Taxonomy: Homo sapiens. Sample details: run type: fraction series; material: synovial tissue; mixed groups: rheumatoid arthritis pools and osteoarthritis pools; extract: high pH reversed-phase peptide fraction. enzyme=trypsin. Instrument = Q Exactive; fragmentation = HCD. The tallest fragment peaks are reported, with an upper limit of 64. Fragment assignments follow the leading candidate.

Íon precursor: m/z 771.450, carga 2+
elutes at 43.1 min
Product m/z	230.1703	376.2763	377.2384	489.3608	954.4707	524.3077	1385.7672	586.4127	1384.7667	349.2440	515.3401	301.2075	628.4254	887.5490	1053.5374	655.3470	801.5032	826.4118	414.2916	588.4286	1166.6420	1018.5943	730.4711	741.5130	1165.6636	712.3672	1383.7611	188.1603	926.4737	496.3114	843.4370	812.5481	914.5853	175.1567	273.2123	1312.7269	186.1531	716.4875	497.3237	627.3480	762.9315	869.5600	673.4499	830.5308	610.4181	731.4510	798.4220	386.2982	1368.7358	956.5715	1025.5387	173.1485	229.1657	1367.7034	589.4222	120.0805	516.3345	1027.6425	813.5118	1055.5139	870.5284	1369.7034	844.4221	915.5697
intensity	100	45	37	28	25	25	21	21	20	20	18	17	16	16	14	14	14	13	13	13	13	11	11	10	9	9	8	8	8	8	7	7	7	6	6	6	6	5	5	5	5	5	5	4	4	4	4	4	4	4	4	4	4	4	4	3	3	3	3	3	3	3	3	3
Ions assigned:
- 376.28: y1 +K[TMT6plex]
- 489.36: y2 +L
- 588.43: y3 +V
- 716.49: y4 +Q
- 830.53: y5 +N
- 887.55: y6 +G
- 1018.59: y7 +M
- 1165.66: y8 +F
- 377.24: b1 +[TMT6plex]-F
- 524.31: b2 +F
- 655.35: b3 +M
- 712.37: b4 +G
- 826.41: b5 +N
- 954.47: b6 +Q
- 1053.54: b7 +V
- 813.51: y5-NH3
- 870.53: y6-NH3
- 349.24: a1
- 496.31: a2
- 627.35: a3
- 798.42: a5
- 926.47: a6
- 1025.54: a7
- 762.93: precursor-NH3 2+
- 120.08: immonium F
- 230.17: cleaved tag
Candidate: [TMT6plex]-FFMGNQVLK[TMT6plex] - 0.99
Modifications: a TMT 6/10/11-plex tag on the N-terminus and a TMT 6/10/11-plex tag on K9 | Molecular formula: C67[13C]8H118N14[15N]2O16S | Monoisotopic mass: 1540.8842 Da | Species: Homo sapiens | Order not shown by the fragments: none
Probable second peptide in the scan: [TMT6plex]-ALTLIAGSPLK[TMT6plex], 2+, precursor 771.51. Ions: b2 414.29, b3 515.34, y3 586.41, b4 628.43, y4 673.45, y5 730.47, b5 741.51, y6 801.50, b6 812.55, y7 914.59